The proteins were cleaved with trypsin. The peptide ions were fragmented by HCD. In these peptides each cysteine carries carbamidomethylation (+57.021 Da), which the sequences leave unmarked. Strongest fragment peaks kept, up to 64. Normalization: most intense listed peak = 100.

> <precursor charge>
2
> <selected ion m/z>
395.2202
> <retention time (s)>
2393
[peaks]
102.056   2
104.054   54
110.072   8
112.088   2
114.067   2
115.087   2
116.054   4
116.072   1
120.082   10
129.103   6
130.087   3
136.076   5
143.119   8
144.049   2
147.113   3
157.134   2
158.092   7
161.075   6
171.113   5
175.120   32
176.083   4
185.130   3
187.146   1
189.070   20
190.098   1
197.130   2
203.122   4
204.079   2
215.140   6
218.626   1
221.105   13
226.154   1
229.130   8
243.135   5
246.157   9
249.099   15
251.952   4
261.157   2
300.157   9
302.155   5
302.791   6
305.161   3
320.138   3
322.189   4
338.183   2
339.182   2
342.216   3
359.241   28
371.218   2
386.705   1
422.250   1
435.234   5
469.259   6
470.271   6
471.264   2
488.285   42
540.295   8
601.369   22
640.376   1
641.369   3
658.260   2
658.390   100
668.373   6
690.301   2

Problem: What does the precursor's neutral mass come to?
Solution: Neutral mass: 788.426 Da; formula: (m/z − 1.00728) × 2.

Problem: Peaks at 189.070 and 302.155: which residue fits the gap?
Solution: The residue mass of leucine or isoleucine (L/I) is 113.084, which matches the gap of 113.085.

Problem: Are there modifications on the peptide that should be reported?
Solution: No reportable modification.

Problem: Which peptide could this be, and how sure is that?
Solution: MGLEIAR [0.99]

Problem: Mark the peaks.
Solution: 175.12 (y(1)), 246.16 (y(2)), 359.24 (y(3)), 488.29 (y(4)), 601.37 (y(5)), 658.39 (y(6)), 189.07 (b(2)), 302.16 (b(3)), 158.09 (y(1)-NH3), 229.13 (y(2)-NH3), 342.22 (y(3)-NH3), 470.27 (y(4)-H2O), 640.38 (y(6)-H2O), 641.37 (y(6)-NH3), 161.08 (a(2)), 386.71 (prec-NH3²⁺), 143.12 (internal GL-CO), 157.13 (internal IA-CO), 171.11 (internal GL), 185.13 (internal IA), 215.14 (internal LE-CO), 243.14 (internal LE), 300.16 (internal GLE), 102.06 (imm. E), 104.05 (imm. M), 112.09 (imm. R-NH3)

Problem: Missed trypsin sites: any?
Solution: Zero missed sites.

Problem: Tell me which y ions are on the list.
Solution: y1, y2, y3, y4, y5 and y6.

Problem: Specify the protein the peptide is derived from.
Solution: Serine/threonine-protein kinase LMTK3 (Lmtk3, Q5XJV6, Mus musculus), residues 246 to 252; the same sequence is also encoded elsewhere (other genes: 2).